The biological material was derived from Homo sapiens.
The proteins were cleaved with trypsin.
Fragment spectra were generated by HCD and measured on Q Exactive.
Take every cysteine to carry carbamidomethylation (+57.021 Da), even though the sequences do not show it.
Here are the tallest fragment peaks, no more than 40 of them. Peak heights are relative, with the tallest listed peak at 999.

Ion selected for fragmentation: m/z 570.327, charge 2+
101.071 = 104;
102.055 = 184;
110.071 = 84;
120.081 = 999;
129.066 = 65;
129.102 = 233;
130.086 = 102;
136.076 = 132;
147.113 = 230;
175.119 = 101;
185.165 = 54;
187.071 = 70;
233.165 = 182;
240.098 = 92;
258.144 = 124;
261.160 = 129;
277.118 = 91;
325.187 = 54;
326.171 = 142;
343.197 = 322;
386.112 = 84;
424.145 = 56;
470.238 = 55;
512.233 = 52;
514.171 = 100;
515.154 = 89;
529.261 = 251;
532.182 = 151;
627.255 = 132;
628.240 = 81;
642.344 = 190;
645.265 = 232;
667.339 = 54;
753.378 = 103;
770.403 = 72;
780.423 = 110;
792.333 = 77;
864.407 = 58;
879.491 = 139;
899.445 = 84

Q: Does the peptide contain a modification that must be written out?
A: The answer is no.

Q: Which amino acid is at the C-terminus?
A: Lysine (K)

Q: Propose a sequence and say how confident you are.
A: FLVLNYKDK (high, 99%)

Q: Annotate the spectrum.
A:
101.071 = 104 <?>;
102.055 = 184 <?>;
110.071 = 84 <?>;
120.081 = 999 <imm F>;
129.066 = 65 <?>;
129.102 = 233 <y1-H2O>;
130.086 = 102 <y1-NH3>;
136.076 = 132 <imm Y>;
147.113 = 230 <y1>;
175.119 = 101 <?>;
185.165 = 54 <?>;
187.071 = 70 <?>;
233.165 = 182 <a2>;
240.098 = 92 <?>;
258.144 = 124 <?>;
261.160 = 129 <b2>;
277.118 = 91 <?>;
325.187 = 54 <?>;
326.171 = 142 <?>;
343.197 = 322 <?>;
386.112 = 84 <?>;
424.145 = 56 <?>;
470.238 = 55 <?>;
512.233 = 52 <?>;
514.171 = 100 <?>;
515.154 = 89 <?>;
529.261 = 251 <?>;
532.182 = 151 <?>;
627.255 = 132 <?>;
628.240 = 81 <?>;
642.344 = 190 <?>;
645.265 = 232 <?>;
667.339 = 54 <y5>;
753.378 = 103 <?>;
770.403 = 72 <?>;
780.423 = 110 <y6>;
792.333 = 77 <?>;
864.407 = 58 <?>;
879.491 = 139 <y7>;
899.445 = 84 <?>

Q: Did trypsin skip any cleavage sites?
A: 1, C-terminal to K7.

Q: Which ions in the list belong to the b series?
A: b2.